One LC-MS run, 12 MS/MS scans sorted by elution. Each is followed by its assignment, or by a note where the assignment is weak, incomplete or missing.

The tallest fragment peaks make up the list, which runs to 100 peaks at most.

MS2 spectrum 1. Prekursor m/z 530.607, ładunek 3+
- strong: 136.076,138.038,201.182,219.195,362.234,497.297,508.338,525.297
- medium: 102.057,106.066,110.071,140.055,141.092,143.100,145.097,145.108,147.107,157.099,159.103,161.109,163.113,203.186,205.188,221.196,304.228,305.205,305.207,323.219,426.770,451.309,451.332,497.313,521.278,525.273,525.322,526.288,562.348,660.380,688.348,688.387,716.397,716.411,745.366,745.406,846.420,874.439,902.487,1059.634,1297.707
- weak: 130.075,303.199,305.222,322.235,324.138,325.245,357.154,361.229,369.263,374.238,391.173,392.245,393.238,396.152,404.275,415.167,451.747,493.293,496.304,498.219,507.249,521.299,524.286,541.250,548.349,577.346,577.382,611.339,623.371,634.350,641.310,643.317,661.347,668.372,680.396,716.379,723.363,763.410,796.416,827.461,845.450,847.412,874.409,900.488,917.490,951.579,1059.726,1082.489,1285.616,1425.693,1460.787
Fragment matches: y1 (451.31); y2 (508.34); y3 (623.37); y4 (680.40); b1 (392.25); b2 (521.28); b3 (668.37); b4 (796.42); b7 (1082.49); a2 (493.29); immonium E (102.06); intact tag (305.21)
Interpretation: [iTRAQ8plex]-SEFQNGN[Deamidated]GK[iTRAQ8plex], highly likely, 90%
Modifications: an iTRAQ 8-plex tag on the N-terminus, deamidation on N7 and an iTRAQ 8-plex tag on K9
Neutral mass: 1588.799 Da
Stretches of unproven order: none

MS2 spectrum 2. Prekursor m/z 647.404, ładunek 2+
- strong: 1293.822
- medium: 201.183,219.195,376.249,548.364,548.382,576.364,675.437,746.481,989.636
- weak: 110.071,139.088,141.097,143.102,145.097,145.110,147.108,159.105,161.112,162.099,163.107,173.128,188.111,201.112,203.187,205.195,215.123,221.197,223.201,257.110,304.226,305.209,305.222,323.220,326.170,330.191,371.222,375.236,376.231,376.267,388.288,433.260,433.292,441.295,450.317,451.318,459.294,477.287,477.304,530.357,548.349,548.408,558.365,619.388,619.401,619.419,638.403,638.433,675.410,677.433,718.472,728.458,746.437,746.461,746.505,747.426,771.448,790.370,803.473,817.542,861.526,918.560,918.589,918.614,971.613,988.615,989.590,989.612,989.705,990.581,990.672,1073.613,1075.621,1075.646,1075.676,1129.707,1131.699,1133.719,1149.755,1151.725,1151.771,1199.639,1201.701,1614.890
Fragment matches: y1 (451.32); y2 (548.36); y3 (619.40); y4 (718.47); y5 (817.54); y6 (918.59); b1 (376.25); b2 (477.30); b3 (576.36); b4 (675.44); b5 (746.48); y2-H2O (530.36); b2-H2O (459.29); b3-H2O (558.37); b5-H2O (728.46); precursor-H2O^2 (638.40); precursor (1293.82); internal TVVA (371.22); intact tag (305.21)
Interpretation: [iTRAQ8plex]-ATVVAPK[iTRAQ8plex], almost certain, 99%
Modifications: an iTRAQ 8-plex tag on the N-terminus and an iTRAQ 8-plex tag on K7
Neutral mass: 1292.793 Da
Stretches of unproven order: none

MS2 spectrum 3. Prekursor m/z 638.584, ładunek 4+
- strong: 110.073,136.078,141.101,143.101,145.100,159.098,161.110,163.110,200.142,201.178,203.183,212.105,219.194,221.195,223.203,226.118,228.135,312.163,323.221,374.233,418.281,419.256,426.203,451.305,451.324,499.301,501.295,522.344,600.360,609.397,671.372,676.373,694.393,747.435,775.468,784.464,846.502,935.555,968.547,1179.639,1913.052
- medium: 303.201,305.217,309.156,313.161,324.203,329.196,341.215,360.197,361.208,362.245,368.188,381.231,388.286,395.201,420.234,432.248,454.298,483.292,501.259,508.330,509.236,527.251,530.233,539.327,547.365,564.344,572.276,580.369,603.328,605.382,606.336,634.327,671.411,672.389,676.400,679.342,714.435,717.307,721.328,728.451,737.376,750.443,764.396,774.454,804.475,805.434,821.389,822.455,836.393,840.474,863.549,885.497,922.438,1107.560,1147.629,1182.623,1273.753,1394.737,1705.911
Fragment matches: y3 (329.20); y5 (501.30); y6 (600.36); y7 (671.37); y8 (784.46); y10 (968.55); y12 (1179.64); y18 (1705.91); b2 (547.37); b3 (676.40); b4 (775.47); b5 (846.50); y3-NH3 (312.16); precursor-NH3^4 (634.33); intact tag (305.22)
Interpretation: K[iTRAQ8plex]NEVAPGAAETPNPSLAVATPGR, highly likely, 95%
Modifications: an iTRAQ 8-plex tag on K1
Neutral mass: 2550.307 Da
Stretches of unproven order: K1-N2, P6-T11, P12-N13, P14-S15, A19-T20, P21-R23

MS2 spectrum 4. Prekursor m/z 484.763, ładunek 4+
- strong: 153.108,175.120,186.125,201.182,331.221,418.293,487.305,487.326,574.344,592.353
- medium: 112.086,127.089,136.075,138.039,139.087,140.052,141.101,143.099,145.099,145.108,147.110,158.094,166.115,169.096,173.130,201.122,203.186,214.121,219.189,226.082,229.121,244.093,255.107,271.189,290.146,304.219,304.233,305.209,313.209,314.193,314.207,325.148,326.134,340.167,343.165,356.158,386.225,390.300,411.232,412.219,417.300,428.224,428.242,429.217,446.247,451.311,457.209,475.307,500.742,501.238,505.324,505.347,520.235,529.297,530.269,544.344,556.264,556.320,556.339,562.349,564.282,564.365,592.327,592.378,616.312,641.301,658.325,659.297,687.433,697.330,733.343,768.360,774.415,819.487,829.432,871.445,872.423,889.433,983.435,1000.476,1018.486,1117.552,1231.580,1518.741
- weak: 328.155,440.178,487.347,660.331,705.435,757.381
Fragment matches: y1 (175.12); y2 (331.22); y2^2 (166.12); y3 (446.25); y7 (889.43); y8 (1018.49); y8^3 (340.17); y9 (1117.55); y10 (1231.58); y10^2 (616.31); y13 (1518.74); b1 (418.29); b2 (505.32); b3 (592.35); b4 (705.44); b5 (819.49); y1-NH3 (158.09); y2-H2O (313.21); y2-NH3 (314.19); y3-NH3 (429.22); y4-H2O (529.30); y4-NH3 (530.27); y5-H2O (658.33); y5-NH3 (659.30); y6-H2O (757.38); y7-H2O (871.45); y7-NH3 (872.42); y8-H2O (1000.48); y8-H2O^2 (500.74); y8-NH3^2 (501.24); b2-H2O (487.33); b3-H2O (574.34); b4-H2O (687.43); a1 (390.30); a3 (564.37); internal SI-CO (173.13); internal NV-CO (186.13); internal SI (201.12); internal NV (214.12); internal EN-H2O (226.08); internal VE (229.12); internal EN (244.09); internal NVE-H2O (325.15); internal NVE (343.17); internal NVEN (457.21); immonium R-NH3 (112.09); intact tag (305.21)
Interpretation: [iTRAQ8plex]-LSSINVENVETN[Deamidated]RR, highly likely, 95%
Modifications: an iTRAQ 8-plex tag on the N-terminus and deamidation on N12
Neutral mass: 1935.023 Da
Stretches of unproven order: N8-T11

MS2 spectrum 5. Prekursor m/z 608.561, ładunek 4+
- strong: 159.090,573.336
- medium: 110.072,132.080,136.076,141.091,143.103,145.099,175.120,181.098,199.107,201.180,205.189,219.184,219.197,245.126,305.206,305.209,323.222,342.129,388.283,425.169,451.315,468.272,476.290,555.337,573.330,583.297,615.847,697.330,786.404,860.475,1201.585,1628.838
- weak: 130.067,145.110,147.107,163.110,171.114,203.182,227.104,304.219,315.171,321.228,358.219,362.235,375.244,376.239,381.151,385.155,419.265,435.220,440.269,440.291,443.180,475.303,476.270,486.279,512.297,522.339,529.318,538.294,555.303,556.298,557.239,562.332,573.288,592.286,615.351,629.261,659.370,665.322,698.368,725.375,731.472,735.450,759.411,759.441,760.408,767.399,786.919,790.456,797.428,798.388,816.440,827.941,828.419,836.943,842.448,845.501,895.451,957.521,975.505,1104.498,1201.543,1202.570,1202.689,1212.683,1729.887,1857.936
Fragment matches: y1 (175.12); y3 (375.24); y4 (476.29); y5 (573.34); y6 (759.41); y7 (860.48); y8 (975.51); y9 (1104.50); y10 (1201.59); b1 (468.27); b2 (583.30); b3 (697.33); b4 (798.39); b5^2 (615.85); b8^2 (786.40); b9^2 (836.94); y2-NH3 (245.13); y3-NH3 (358.22); y5-H2O (555.34); y5-NH3 (556.30); y7-H2O (842.45); y10-H2O^2 (592.29); b5-H2O (1212.68); b9-H2O^2 (827.94); b9-NH3^2 (828.42); a1 (440.29); a2 (555.30); internal PT-CO (171.11); internal PT-H2O (181.10); internal PT (199.11); internal PE (227.10); internal PED (342.13); internal PEDT (443.18); internal PEDTW (629.26); immonium Y (136.08); immonium W (159.09); intact tag (305.21); b8^2 isotope (786.92); y10 isotope (1202.57)
Interpretation: [iTRAQ8plex]-YN[Deamidated]NTK[iTRAQ8plex]PEDTWPTISR, highly likely, 95%
Modifications: an iTRAQ 8-plex tag on the N-terminus, deamidation on N2 and an iTRAQ 8-plex tag on K5
Neutral mass: 2430.215 Da
Stretches of unproven order: I13-S14

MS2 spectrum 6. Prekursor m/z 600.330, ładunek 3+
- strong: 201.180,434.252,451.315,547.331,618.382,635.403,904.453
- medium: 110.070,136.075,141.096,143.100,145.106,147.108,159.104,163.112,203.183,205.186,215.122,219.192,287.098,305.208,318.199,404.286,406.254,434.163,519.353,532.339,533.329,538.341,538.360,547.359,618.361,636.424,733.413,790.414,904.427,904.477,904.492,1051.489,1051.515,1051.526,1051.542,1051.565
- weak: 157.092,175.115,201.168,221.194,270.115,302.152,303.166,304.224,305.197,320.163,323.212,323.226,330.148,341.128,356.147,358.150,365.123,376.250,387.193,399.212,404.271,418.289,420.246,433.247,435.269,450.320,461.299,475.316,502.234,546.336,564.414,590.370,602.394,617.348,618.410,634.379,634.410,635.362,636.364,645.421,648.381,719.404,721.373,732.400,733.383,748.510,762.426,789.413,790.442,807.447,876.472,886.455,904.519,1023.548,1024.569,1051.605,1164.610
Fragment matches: y1 (451.32); y2 (538.34); y3 (635.40); y3^2 (318.20); y4 (748.51); b1 (434.25); b2 (547.33); b3 (618.38); b4 (733.41); b5 (790.41); b6 (904.48); b7 (1051.54); b8 (1164.61); b6-H2O (886.46); a1 (406.25); a2 (519.35); a3 (590.37); a5 (762.43); a6 (876.47); a7 (1023.55); internal N[Deamidated]GN (287.10); internal N[Deamidated]GNF (434.16); intact tag (305.21)
Interpretation: [iTRAQ8plex]-EIAN[Deamidated]GNFIPSK[iTRAQ8plex], highly likely, 95%
Modifications: an iTRAQ 8-plex tag on the N-terminus, deamidation on N4 and an iTRAQ 8-plex tag on K11
Neutral mass: 1797.968 Da
Stretches of unproven order: none

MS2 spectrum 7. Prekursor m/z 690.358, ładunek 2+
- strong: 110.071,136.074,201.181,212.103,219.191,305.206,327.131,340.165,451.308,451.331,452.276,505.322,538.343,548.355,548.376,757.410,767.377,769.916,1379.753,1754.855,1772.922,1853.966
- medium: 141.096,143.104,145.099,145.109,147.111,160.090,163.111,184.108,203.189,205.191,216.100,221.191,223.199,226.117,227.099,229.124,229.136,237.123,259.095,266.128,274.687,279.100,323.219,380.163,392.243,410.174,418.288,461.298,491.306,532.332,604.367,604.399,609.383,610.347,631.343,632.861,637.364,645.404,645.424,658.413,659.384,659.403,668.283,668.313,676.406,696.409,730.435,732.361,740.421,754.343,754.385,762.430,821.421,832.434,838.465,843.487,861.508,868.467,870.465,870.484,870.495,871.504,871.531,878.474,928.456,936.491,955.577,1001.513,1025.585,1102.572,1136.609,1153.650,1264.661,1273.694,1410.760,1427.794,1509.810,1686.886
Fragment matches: y8 (928.46); b1 (452.28); b3 (610.35); b4 (757.41); b5 (870.50); b7 (1136.61); b8 (1264.66); y2-H2O (226.12); y2-NH3 (227.10); b2-H2O (505.32); immonium H (110.07)
Interpretation: [iTRAQ8plex]-FASFIHQ[Deamidated]QP, more likely than not, 80%
Neutral mass: 1378.701 Da

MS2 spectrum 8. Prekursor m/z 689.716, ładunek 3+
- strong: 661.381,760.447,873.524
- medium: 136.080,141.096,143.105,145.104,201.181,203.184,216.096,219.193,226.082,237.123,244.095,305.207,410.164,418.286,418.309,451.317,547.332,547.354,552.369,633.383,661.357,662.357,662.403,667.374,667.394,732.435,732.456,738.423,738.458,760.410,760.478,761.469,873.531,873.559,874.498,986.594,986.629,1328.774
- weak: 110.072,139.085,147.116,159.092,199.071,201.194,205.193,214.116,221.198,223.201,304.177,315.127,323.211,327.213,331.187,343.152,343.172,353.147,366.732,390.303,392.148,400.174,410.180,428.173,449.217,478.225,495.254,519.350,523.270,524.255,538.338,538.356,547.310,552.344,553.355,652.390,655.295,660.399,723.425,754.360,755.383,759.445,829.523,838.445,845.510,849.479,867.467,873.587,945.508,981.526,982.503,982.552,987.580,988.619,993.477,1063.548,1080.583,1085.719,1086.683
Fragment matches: y1 (451.32); y2 (552.37); y3 (667.39); y4 (738.42); y5 (867.47); y6 (981.53); y7 (1080.58); b1 (418.29); b2 (547.33); b3 (661.38); b4 (760.45); b5 (873.53); b6 (986.63); b9 (1328.77); y5-H2O (849.48); y7-NH3 (1063.55); a1 (390.30); a2 (519.35); a3 (633.38); a4 (732.46); internal NEA (315.13); intact tag (305.21)
Interpretation: [iTRAQ8plex]-LENVLIVNEADTK[iTRAQ8plex] isolated at M+1, more likely than not, 75% / [iTRAQ8plex]-LENVLIVN[Deamidated]EADTK[iTRAQ8plex], less likely, 15%
Either deamidation, or the instrument picked a heavier isotope.
Neutral mass: 2066.126 Da (M+1 peak)

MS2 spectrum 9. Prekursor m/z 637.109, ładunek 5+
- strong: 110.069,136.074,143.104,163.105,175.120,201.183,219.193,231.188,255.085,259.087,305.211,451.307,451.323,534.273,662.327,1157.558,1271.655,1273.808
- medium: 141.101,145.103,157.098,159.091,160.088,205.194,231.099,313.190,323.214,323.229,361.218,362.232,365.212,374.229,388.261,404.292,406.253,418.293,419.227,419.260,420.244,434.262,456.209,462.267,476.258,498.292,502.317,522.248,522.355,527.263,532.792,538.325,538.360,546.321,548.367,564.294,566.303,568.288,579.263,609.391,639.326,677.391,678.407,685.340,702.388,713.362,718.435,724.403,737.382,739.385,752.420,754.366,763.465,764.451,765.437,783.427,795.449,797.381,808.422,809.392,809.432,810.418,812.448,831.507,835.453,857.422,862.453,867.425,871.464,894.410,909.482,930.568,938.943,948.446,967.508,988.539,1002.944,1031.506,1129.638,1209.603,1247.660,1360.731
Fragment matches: y1 (451.32); y2 (538.36); y3 (609.39); y4 (724.40); y7 (967.51); y8^2 (532.79); b1 (420.24); b2 (534.27); b4 (662.33); b5 (809.39); b7^2 (522.25); b8 (1157.56); b8^2 (579.26); b10^2 (685.34); b15^2 (1002.94); y6-H2O (862.45); y11-H2O^2 (702.39); immonium H (110.07); intact tag (305.21)
Interpretation: [iTRAQ8plex]-N[Deamidated]NAGFPHNIVFDEDEIPSGVDASK[iTRAQ8plex], more likely than not, 70% / [iTRAQ8plex]-NN[Deamidated]AGFPHNIVFDEDEIPSGVDASK[iTRAQ8plex], less likely, 30%
The fragments leave the site open.
Neutral mass: 3180.509 Da

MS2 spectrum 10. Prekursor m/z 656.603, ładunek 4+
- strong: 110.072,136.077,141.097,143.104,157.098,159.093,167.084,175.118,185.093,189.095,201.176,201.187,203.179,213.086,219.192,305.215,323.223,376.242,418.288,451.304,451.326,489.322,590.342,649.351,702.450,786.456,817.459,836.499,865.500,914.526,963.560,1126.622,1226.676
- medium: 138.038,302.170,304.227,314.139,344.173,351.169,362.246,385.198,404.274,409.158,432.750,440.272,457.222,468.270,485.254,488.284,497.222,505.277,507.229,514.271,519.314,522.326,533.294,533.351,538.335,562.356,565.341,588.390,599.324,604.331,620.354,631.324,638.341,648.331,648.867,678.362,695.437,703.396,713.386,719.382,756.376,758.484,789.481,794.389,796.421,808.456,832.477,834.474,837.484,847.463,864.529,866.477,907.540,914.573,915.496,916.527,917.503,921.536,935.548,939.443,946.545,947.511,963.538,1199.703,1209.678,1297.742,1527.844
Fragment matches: y1 (175.12); y6 (702.45); y7 (817.46); y8 (914.53); b4^2 (432.75); b5 (963.56); b6 (1126.62); b8^2 (648.87); b9^2 (713.39); y11-H2O^2 (590.34); b4-NH3 (847.46); b5-NH3 (946.55); b7-H2O^2 (604.33); b11-H2O^2 (796.42); internal TIS (302.17); immonium Y (136.08); intact tag (305.22)
Interpretation: [iTRAQ8plex]-RFQQVYVAEPSVPDTISILR isolated at M+1, highly likely, 90%
Modifications: an iTRAQ 8-plex tag on the N-terminus
Neutral mass: 2622.383 Da (M+1 peak)
Stretches of unproven order: R1-Q4, V7-A8, P10-V12, T15-L19

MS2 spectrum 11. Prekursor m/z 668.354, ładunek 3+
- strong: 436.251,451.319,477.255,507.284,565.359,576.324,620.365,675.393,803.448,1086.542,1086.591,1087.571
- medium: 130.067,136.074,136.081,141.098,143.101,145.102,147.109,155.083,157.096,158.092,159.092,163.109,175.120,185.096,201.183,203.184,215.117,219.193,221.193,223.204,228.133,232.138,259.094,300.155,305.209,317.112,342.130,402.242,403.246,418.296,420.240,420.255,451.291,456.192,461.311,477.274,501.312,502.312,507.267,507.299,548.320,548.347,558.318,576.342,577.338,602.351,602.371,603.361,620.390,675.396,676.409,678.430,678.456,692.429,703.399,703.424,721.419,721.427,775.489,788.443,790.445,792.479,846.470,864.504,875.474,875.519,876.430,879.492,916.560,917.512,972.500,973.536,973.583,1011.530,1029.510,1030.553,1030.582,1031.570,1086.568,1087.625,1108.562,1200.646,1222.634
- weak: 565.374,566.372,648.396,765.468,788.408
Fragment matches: y1 (175.12); y2 (232.14); y4 (402.24); y5 (501.31); y6 (602.37); y7 (788.44); y8 (875.47); y9 (972.50); y10 (1029.51); y11 (1086.57); b1 (420.24); b2 (477.26); b3 (576.32); b4 (675.40); b5 (803.45); b6 (916.56); b7 (973.58); b8 (1030.58); y1-NH3 (158.09); y2-NH3 (215.12); y10-H2O (1011.53); b3-H2O (558.32); a3 (548.35); internal LGG (228.13); immonium W (159.09); intact tag (305.21); y5 isotope (502.31); b4 isotope (676.41); b8 isotope (1031.57); y11 isotope (1087.57)
Interpretation: [iTRAQ8plex]-DGVVQLGGPSWTVGLGR isolated at M+1, highly likely, 90%
Modifications: an iTRAQ 8-plex tag on the N-terminus
Neutral mass: 2002.040 Da (M+1 peak)
Stretches of unproven order: G14-L15

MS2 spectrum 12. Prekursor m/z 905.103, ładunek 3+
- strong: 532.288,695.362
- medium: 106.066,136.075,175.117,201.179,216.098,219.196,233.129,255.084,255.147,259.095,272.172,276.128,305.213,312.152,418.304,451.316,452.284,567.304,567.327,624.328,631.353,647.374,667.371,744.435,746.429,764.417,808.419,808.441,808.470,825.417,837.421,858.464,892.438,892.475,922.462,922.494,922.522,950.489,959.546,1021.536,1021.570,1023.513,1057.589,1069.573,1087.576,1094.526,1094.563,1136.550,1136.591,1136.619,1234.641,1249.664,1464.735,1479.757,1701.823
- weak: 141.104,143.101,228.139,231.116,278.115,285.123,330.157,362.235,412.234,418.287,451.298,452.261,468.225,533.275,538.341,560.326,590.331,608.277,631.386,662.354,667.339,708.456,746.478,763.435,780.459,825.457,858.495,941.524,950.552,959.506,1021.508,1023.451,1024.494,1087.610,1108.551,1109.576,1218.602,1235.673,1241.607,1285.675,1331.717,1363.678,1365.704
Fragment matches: y1 (175.12); y5 (560.33); y7 (837.42); y8 (950.49); y9 (1021.54); y10 (1108.55); y12^2 (662.35); b1 (418.30); b4 (763.44); b5 (892.48); b6 (1023.51); b7 (1094.53); b8 (1241.61); y11-H2O (1218.60); y18-H2O^2 (1023.45); immonium Y (136.08); intact tag (305.21)
Interpretation: [iTRAQ8plex]-LTEDEMAFFSQSALNYSNLAR isolated at M+2, highly likely, 90%
Modifications: an iTRAQ 8-plex tag on the N-terminus
Neutral mass: 2712.287 Da (M+2 peak)
Stretches of unproven order: T2-D4, S10-Q11, N15-Y16, S17-A20

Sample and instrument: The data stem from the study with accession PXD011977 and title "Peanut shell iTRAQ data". The material is from Arachis hypogaea. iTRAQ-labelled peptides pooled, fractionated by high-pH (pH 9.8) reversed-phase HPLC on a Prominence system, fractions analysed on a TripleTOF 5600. Conditions of this sample: run type: fraction series; material: shell; extract: high-pH reversed-phase peptide fraction; itraq channels: mixed treatment conditions. Cleavage enzyme: trypsin. Instrument: TripleTOF 5600.